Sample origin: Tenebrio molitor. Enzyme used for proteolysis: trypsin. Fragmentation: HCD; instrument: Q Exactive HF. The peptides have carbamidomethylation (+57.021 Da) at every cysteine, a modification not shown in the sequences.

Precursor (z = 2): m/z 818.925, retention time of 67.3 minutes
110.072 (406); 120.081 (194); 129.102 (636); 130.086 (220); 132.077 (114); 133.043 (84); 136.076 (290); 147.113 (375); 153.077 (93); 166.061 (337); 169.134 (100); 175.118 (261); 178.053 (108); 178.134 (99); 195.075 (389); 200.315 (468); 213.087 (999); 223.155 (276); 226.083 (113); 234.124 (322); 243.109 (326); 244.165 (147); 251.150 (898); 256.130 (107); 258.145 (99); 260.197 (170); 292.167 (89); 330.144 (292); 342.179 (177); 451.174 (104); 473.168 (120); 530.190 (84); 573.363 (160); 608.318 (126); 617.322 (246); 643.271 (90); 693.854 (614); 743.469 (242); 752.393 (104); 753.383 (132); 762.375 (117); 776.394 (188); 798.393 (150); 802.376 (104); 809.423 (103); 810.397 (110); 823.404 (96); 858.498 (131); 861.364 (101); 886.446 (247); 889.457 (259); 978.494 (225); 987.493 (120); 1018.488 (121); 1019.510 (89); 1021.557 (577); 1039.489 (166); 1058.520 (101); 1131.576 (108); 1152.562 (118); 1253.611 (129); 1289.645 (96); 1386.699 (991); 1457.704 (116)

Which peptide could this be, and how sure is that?
LHPSALEHFETSLR
Match probability: 99%

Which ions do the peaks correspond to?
{"imm. H": 110.072, "imm. F": 120.081, "y1": 175.118, "a2": 223.155, "b2": 251.150, "internal PSA": 256.130, "y12++": 693.854, "y6": 752.393, "y13-H2O++": 753.383, "y13++": 762.375, "y7": 889.457, "y8": 1018.488, "y9": 1131.576, "y11": 1289.645, "y12": 1386.699}

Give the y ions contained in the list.
y1, y6, y7, y8, y9, y11, y12 and y13.

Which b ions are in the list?
b2.

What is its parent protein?
Hexamerin 2 (Q95PI7), residues 402 to 415 (other genes whose proteins hold it: 2).